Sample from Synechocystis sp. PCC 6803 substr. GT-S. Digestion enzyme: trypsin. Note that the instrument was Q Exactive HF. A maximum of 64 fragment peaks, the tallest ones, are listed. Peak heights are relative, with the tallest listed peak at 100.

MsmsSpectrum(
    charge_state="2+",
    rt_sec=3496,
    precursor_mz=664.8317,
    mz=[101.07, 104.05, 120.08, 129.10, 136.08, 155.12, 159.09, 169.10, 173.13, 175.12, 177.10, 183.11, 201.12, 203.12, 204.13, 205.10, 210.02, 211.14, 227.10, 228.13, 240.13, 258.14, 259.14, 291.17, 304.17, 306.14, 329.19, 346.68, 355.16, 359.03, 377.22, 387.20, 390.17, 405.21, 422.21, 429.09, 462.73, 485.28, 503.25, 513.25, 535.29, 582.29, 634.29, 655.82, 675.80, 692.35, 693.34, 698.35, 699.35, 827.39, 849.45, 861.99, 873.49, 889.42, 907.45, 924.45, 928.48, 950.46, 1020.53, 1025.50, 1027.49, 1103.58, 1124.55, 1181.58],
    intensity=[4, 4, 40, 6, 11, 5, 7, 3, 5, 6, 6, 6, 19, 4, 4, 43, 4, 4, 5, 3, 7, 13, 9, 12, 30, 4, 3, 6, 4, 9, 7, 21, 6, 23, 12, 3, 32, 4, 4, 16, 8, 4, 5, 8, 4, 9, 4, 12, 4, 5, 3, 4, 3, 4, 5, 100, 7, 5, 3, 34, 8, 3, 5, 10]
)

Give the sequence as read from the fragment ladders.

Precursor m/z 664.8317 at 2+ works out to 1327.649 Da neutral mass.

y series from the C-terminal end, starting value H2O + H+ (19.018):
y2 204.13: +185.11 = possibly G + K
y3 291.17: +87.04 = S
y4 422.21: +131.04 = M
y5 535.29: +113.08 = L/I
y6 698.35: +163.06 = Y
y7 827.39: +129.04 = E
y8 924.45: +97.06 = P
y9 1025.50: +101.05 = T
y11 1181.58: +156.08 = possibly G + V
MH+ minus the last y ion: 147.08 = F

Reading the b ions from the N-terminus, with a proton (1.007) as the start:
b2 205.10: +204.09 = possibly F + G
b3 304.17: +99.07 = V
b4 405.21: +101.04 = T
b ion 907.45: +502.24 = an open gap

Between the cleavages of b 205.10 and y 1181.58, by the precursor mass: 57.02 = G

Reading, N- to C-terminus: FGVTPEYLMS[gap 185.11] (unresolved stretches are given as masses). L = Leu or Ile.

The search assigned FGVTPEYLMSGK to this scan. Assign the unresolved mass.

The gap of 185.11 is GK, calculated 185.116.
Whole peptide: calculated 1327.648 Da, measured 1327.649.

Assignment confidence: firm, 99%
Fragment assignments:
204.13: y2 +GK
291.17: y3 +S
422.21: y4 +M
535.29: y5 +L
698.35: y6 +Y
827.39: y7 +E
924.45: y8 +P
462.73: y8²⁺
1025.50: y9 +T
513.25: y9²⁺
1181.58: y11 +GV
205.10: b2 +FG
304.17: b3 +V
405.21: b4 +T
907.45: b8
129.10: y1-H2O
582.29: y11-H2O²⁺
387.20: b4-H2O
177.10: a2
377.22: a4
655.82: p-H2O²⁺
173.13: internal-VT-CO
183.11: internal-VT-H2O
201.12: internal-VT
227.10: internal-PE
240.13: internal-GVT-H2O
258.14: internal-GVT
390.17: internal-PEY
503.25: internal-PEYL
634.29: internal-PEYLM
104.05: Imm-M
120.08: Imm-F
136.08: Imm-Y